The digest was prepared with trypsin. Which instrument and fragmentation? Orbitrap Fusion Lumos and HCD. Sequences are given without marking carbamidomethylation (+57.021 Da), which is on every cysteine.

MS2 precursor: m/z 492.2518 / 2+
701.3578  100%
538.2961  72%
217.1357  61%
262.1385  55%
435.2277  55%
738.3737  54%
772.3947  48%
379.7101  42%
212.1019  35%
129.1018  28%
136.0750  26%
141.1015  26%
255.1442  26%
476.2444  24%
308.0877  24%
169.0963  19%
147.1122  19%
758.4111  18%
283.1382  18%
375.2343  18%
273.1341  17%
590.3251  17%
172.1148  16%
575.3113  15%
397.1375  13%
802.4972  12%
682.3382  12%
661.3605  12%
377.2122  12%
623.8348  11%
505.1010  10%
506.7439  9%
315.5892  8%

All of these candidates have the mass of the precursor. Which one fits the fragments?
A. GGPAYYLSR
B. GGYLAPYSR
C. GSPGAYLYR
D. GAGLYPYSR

A.

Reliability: 0.99
Fragment annotation: immonium Y (136.0750); b3 (212.1019); a4 (255.1442); b4 (283.1382); y3 (375.2343); y7^2+ (435.2277); y4 (538.2961); y5 (701.3578); y6 (772.3947)